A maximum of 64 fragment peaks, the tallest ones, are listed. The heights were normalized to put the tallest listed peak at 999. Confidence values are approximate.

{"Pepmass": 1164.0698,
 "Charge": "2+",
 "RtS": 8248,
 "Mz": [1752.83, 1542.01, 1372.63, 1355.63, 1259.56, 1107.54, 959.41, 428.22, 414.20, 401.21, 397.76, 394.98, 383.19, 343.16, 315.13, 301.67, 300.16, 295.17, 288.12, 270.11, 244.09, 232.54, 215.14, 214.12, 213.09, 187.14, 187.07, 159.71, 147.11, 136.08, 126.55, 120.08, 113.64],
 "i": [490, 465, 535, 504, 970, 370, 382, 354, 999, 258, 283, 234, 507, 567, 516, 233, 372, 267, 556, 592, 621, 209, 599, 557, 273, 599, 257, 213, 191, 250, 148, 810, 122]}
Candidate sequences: {"VNEAITTDNDDALFILGETLY": "probable, 90%"}
Modified residues: none; Chemical formula: C103H159N23O38; Precursor mass error: +1.5 ppm; Intensity explained: 45%; Bond coverage: 5 of 20; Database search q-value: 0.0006; Order not fixed by the main ion series: V1-N2, I5-L13, F14-T19, L20-Y21
Fragment ions: 120.08 -> Imm-F, 136.08 -> Imm-Y, 214.12 -> b2, 270.11 -> internal GET-H2O, 288.12 -> internal GET, 295.17 -> y2, 300.16 -> internal DAL, 315.13 -> internal NEA, 343.16 -> b3, 414.20 -> b4, 428.22 -> internal NEAI, 1372.63 -> b13

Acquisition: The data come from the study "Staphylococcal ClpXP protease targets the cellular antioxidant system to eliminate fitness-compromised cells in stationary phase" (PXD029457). The sample was prepared from Staphylococcus aureus. Peptides were produced with trypsin as the protease. What were the spectra measured on? Orbitrap Fusion Lumos.